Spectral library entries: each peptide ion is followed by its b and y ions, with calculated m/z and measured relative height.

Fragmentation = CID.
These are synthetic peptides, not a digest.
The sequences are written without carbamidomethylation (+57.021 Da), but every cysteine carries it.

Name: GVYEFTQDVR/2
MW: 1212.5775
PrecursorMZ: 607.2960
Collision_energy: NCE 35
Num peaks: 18
175.119 29 y1
274.187 158 y2
320.160 85 b3
383.198 6 y6(2+)
389.214 152 y3
447.719 3 y7(2+)
449.203 164 b4
517.273 196 y4
529.251 999 y8(2+)
596.271 152 b5
618.321 400 y5
697.319 126 b6
765.389 552 y6
825.378 96 b7
894.432 294 y7
940.405 124 b8
1039.473 200 b9
1057.495 140 y8

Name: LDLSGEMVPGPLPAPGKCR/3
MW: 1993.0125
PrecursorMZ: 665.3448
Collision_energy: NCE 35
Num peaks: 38
229.118 44 b2
232.126 1 y3(2+)
309.163 24 y5(2+)
335.150 11 y2
342.202 63 b3
393.208 71 y7(2+)
429.234 78 b4
449.750 8 y8(2+)
463.245 11 y3
486.256 52 b5
498.276 20 y9(2+)
520.266 10 y4
526.787 30 y10(2+)
575.313 770 y11(2+)
615.298 148 b6
617.319 110 y5
624.848 480 y12(2+)
688.356 17 y6
690.368 515 y13(2+)
746.339 116 b7
754.889 265 y14(2+)
783.400 807 y15(2+)
785.409 84 y7
826.916 999 y16(2+)
830.442 14 b17(2+)
845.407 250 b8
883.458 391 y17(2+)
898.493 9 y8
910.458 10 b18(2+)
940.971 127 y18(2+)
942.460 83 b9
995.545 5 y9
999.482 10 b10
1052.567 5 y10
1149.620 12 y11
1209.618 7 b12
1306.671 1 b13
1377.708 7 b14

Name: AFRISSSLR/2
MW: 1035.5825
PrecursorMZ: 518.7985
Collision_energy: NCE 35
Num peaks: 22
175.119 304 y1
219.113 156 b2
231.637 1 y4(2+)
275.153 5 y5(2+)
288.169 64 b5(2+)
288.203 64 y2
375.201 363 b7(2+)
375.214 363 b3
375.235 363 y3
409.746 246 y7(2+)
431.743 15 b8(2+)
462.267 150 y4
483.280 88 y8(2+)
488.298 104 b4
549.299 742 y5
575.330 93 b5
662.362 999 b6
662.383 999 y6
749.394 363 b7
818.484 144 y7
862.478 694 b8
965.553 1 y8

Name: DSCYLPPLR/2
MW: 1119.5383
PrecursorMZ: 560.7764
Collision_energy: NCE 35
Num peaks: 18
175.119 30 y1
203.066 9 b2
288.203 21 y2
298.200 8 y5(2+)
363.097 35 b3
385.256 39 y3
459.747 126 y7(2+)
482.309 999 y4
503.263 72 y8(2+)
526.160 151 b4
595.393 164 y5
639.244 710 b5
736.297 30 b6
758.456 91 y6
833.350 5 b7
918.487 8 y7
946.434 54 b8
1005.519 2 y8

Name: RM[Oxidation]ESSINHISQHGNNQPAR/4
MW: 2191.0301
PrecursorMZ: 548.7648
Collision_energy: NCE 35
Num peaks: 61
172.108 6 y3(2+)
175.119 90 y1
217.097 17 b3(2+)
246.156 47 y2
293.159 26 y5(2+)
298.483 8 y8(3+)
304.129 24 b5(2+)
304.144 24 b2
341.169 32 y9(3+)
343.209 737 y3
350.180 21 y6(2+)
362.178 28 b9(3+)
370.180 65 y10(3+)
378.691 119 y7(2+)
391.189 19 b10(3+)
417.692 19 b7(2+)
433.186 114 b3
447.220 328 y8(2+)
453.561 331 y12(3+)
471.267 218 y4
486.222 645 b8(2+)
491.575 298 y13(3+)
498.569 349 b13(3+)
511.250 198 y9(2+)
520.218 163 b4
536.583 947 b14(3+)
542.764 491 b9(2+)
554.766 45 y10(2+)
558.280 32 y15(3+)
574.597 282 b15(3+)
585.310 298 y5
586.280 189 b10(2+)
587.291 224 y16(3+)
607.250 240 b5
611.308 999 y11(2+)
617.283 516 b16(3+)
630.305 58 y17(3+)
650.309 186 b11(2+)
673.313 205 b18(3+)
679.317 63 y18(3+)
679.837 452 y12(2+)
699.353 218 y6
718.839 351 b12(2+)
720.334 265 b6
736.859 312 y13(2+)
747.349 30 b13(2+)
756.375 486 y7
793.401 10 y14(2+)
804.371 49 b14(2+)
834.377 255 b7
880.433 22 y16(2+)
893.434 95 y8
925.422 26 b16(2+)
971.436 22 b8
1009.466 2 b18(2+)
1018.472 2 y18(2+)
1021.492 4 y9
1084.520 9 b9
1108.524 15 y10
1171.552 1 b10
1299.611 7 b11

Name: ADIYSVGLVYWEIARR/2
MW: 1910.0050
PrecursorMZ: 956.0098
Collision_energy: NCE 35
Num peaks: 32
300.155 87 b3
331.220 63 y2
402.257 64 y3
463.219 41 b4
515.341 673 y4
546.801 110 y8(2+)
550.251 128 b5
603.343 198 y9(2+)
631.854 525 y10(2+)
644.384 126 y5
649.319 62 b6
681.388 584 y11(2+)
706.341 130 b7
724.904 528 y12(2+)
806.436 849 y13(2+)
819.425 441 b8
830.463 290 y6
918.493 415 b9
920.491 346 y15(2+)
993.526 420 y7
1081.556 117 b10
1092.595 308 y8
1205.679 154 y9
1262.700 518 y10
1267.636 48 b11
1361.769 118 y11
1396.678 106 b12
1448.801 104 y12
1509.762 34 b13
1580.800 4 b14
1611.864 35 y13
1736.901 999 b15